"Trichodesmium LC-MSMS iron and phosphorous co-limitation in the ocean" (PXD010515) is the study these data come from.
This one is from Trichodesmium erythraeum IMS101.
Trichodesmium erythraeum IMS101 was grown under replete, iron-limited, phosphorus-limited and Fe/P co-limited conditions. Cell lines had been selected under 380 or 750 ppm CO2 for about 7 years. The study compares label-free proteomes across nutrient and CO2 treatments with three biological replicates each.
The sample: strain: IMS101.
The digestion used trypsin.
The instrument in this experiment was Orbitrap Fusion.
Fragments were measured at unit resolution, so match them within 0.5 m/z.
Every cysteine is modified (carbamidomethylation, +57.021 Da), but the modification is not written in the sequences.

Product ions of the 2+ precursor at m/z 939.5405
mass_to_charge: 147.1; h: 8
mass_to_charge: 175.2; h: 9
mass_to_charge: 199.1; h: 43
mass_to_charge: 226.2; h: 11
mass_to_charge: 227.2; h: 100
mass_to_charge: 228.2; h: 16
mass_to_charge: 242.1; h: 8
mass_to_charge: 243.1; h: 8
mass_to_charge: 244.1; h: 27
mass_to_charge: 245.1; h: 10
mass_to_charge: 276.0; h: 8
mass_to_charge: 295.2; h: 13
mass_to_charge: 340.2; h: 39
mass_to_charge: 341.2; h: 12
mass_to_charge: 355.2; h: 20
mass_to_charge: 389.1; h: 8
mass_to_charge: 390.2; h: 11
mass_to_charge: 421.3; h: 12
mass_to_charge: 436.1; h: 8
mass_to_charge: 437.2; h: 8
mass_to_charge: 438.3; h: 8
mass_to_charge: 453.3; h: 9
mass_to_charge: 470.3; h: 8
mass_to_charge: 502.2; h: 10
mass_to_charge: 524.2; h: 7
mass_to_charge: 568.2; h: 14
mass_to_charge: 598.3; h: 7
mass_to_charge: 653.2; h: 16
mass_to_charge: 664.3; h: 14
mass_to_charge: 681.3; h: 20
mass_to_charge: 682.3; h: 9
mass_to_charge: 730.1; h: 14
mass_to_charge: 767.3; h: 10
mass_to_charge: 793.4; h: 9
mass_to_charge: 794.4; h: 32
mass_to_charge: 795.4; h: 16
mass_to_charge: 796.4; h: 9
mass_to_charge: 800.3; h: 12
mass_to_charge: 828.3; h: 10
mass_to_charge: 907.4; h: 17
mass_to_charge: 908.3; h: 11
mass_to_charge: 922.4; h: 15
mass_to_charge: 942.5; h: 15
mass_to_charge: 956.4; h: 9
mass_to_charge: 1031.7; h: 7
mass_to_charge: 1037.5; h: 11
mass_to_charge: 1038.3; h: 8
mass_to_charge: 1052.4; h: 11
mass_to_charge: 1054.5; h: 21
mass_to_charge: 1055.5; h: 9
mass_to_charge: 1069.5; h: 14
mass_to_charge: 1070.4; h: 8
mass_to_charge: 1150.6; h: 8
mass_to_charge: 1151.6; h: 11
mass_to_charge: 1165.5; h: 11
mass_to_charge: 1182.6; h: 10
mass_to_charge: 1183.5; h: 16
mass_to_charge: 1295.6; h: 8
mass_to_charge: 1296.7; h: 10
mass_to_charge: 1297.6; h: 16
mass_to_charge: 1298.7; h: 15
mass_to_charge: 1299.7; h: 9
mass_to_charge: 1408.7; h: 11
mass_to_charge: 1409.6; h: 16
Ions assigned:
y1	147.1
y2	244.1
y4	470.3
y6	664.3
y7	793.4
y8	922.4
y9	1037.5
y10	1150.6
y11	1297.6
b2	227.2
b3	340.2
b4	453.3
b12	1408.7
y2-H2O	226.2
a2	199.1
y11 isotope	1298.7
Top hit: LLLLQFIDEEGHLLPK [secure, 99%]
PTMs: none
Chemical formula: C89H144N20O24
Explained intensity: 38%
Backbone bonds with an ion: 12 of 15
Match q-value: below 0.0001
Protein: Carboxysome shell vertex protein CcmL (ccmL, Q10XY2)
Protein positions: 24-39
Protein's organism: Trichodesmium erythraeum